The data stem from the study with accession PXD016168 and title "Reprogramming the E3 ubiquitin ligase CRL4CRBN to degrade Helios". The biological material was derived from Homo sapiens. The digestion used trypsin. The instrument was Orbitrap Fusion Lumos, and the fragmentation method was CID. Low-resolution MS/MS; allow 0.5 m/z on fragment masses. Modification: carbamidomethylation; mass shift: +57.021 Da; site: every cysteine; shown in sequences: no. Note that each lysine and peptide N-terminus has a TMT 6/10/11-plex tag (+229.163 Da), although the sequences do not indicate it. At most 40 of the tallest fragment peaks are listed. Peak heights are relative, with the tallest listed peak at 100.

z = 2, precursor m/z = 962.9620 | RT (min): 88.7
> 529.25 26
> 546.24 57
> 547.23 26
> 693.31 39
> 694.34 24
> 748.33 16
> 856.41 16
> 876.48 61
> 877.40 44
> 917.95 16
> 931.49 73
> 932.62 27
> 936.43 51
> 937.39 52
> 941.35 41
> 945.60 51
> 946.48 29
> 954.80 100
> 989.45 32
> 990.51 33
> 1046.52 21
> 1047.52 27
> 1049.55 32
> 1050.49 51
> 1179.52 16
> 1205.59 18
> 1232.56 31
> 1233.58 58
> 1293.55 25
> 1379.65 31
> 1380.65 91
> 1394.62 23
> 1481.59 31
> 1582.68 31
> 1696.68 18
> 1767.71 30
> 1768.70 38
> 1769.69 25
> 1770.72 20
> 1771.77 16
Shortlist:
1) NTSTNEIGWFPCNR (very likely)
Theoretical neutral mass: 1923.9100 Da | Precursor error: -0.3 ppm | Matched intensity: 31% | Bond coverage: 5 of 13 | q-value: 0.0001 | Source protein: Proto-oncogene vav (VAV1, P15498) | Residues: 641-654 | Taxon: Homo sapiens | Order taken from the database: N1-E6, P11-R14
Peak assignments: 529.25 = y4-NH3, 546.24 = y4, 547.23 = y4 M+1, 693.31 = y5, 876.48 = b6, 877.40 = b6 M+1, 936.43 = y7, 989.45 = b7, 1046.52 = b8, 1049.55 = y8, 1232.56 = b9, 1379.65 = b10